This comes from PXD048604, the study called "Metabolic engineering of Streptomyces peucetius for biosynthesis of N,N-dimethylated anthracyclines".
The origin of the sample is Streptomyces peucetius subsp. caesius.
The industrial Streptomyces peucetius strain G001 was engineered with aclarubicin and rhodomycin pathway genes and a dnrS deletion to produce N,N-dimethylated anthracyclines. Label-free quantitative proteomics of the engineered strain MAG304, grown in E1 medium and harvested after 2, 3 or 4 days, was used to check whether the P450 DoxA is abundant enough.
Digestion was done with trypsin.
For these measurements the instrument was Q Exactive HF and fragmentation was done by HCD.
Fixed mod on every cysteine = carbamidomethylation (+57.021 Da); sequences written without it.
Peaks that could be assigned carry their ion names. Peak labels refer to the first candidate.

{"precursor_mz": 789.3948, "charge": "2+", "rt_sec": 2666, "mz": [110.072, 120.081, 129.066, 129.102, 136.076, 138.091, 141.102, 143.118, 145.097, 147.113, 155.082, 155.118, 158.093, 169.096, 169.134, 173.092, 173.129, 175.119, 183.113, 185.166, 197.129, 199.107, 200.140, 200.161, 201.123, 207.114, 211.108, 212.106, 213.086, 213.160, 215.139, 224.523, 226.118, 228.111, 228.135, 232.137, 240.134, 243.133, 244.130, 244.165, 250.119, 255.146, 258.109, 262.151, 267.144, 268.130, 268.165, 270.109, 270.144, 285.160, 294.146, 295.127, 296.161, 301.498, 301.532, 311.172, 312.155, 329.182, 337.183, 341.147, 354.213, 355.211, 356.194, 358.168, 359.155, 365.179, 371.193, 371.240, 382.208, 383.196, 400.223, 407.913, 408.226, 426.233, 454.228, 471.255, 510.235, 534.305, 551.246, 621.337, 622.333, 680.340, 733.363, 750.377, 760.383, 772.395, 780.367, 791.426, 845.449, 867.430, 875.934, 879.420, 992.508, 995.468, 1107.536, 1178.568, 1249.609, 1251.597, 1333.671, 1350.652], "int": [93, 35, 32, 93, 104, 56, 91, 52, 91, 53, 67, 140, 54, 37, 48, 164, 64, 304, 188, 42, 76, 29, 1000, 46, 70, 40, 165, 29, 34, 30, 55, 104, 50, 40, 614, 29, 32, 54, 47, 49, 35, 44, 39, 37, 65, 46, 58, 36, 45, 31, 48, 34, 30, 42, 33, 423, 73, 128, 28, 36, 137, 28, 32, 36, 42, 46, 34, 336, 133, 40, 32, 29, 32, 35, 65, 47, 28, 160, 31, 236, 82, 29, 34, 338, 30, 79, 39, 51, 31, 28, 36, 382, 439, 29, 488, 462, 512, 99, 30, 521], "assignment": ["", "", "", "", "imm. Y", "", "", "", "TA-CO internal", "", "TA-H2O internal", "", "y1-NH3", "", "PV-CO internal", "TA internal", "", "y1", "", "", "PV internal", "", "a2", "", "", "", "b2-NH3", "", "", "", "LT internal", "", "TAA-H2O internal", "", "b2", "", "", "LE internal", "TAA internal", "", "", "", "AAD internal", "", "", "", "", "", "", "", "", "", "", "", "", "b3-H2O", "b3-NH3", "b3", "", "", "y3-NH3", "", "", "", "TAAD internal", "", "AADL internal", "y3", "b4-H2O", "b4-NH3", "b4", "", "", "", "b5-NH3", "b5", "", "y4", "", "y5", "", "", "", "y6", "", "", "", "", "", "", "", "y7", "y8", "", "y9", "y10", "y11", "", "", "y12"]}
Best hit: NLTAADLEESYPVR
P(correct): 0.99
Modifications: none; Elemental formula: C68H108N18O25; Explained intensity: 72%; Protein: GntR family transcriptional regulator (OGH68_09595, A0ABY6I414); Taxon: Streptomyces peucetius; Observed mass: 1576.775 Da; Stretches of unproven order: N1-L2, P12-V13